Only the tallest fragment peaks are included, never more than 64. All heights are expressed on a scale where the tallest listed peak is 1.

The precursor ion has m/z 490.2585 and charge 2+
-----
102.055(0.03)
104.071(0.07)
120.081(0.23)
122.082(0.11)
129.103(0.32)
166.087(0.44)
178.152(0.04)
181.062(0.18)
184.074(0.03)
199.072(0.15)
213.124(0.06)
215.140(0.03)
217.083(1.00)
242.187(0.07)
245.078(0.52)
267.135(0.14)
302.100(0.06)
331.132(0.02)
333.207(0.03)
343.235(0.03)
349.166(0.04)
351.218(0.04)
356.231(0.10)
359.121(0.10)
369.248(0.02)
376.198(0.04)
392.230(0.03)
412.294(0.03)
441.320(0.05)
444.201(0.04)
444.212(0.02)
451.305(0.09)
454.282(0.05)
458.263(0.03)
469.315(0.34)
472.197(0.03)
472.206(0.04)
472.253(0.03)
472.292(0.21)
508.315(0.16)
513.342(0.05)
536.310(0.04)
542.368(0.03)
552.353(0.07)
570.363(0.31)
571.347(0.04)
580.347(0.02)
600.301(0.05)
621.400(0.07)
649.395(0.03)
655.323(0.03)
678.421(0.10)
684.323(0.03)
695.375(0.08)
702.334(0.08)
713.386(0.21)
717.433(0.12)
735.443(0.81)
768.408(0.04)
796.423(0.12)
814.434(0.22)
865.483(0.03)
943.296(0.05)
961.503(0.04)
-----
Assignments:
  166.087 y1
  267.135 y2
  508.315 y4
  621.400 y5
  678.421 y6
  735.443 y7
  245.078 b2
  302.100 b3
  359.121 b4
  472.206 b5
  600.301 b6
  713.386 b7
  814.434 b8
  717.433 y7-H2O
  695.375 b7-H2O
  796.423 b8-H2O
  217.083 a2
  444.212 a5
  215.140 internal-LT
  242.187 internal-LK
  343.235 internal-KLT
  356.231 internal-GGLK
  412.294 internal-GLKL
  102.055 imm. E
  120.081 imm. F
Sequence: DEGGLKLTF (secure)
Precursor error: +0.2 ppm
Intensity explained: 62%
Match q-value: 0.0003
Observed mass: 978.502 Da

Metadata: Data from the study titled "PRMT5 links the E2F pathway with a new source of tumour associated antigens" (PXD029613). Sample source (organism): Homo sapiens. The sample: strain: HCT116; material: colon cancer cells. Keep in mind that nobody digested this sample with a protease before measuring it. These spectra were measured on Orbitrap Fusion Lumos.